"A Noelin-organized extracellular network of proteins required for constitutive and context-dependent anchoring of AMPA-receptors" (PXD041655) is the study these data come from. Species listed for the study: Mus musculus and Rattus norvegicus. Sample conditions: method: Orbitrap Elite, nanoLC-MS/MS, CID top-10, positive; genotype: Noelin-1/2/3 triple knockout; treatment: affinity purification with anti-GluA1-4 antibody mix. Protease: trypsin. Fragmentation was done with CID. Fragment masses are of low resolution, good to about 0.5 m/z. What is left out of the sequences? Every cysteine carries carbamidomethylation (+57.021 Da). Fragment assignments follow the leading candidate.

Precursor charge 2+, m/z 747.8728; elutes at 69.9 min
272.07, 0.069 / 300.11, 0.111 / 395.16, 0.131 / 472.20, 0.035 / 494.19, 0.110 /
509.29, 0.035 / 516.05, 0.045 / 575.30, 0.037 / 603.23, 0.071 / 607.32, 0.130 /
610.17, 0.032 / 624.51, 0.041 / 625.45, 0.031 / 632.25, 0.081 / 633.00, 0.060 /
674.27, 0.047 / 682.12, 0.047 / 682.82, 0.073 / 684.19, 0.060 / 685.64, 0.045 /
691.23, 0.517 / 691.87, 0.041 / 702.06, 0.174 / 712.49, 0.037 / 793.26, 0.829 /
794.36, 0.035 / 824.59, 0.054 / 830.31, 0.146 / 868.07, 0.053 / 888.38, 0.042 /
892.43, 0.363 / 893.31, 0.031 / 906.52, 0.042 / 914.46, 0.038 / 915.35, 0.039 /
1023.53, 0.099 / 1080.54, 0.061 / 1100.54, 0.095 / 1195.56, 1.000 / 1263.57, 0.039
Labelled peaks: y3 395.16, y4 494.19, y5 607.32, y7 793.26, y8 892.43, y9 1023.53, y10 1080.54, y11 1195.56, y12²⁺ 691.23, b2 300.11, b4 472.20, b5 603.23, b8 888.38, b10 1100.54, b11 1263.57, b6-H2O 684.19, a2 272.07, a5 575.30, a6 674.27, y7 M+1 794.36, y8 M+1 893.31
Best match: IWN[+0.9840]GMVGELVYGR
Certainty: 99%
Competing matches: nothing close
Calculated mass: 1493.7337 Da
Precursor mass error: -1.8 ppm
Explained intensity: 78%
Bonds covered: 10 of 12
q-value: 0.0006
Measured neutral mass: 1493.731 Da
Order not fixed by the main ion series: G7-E8, G12-R13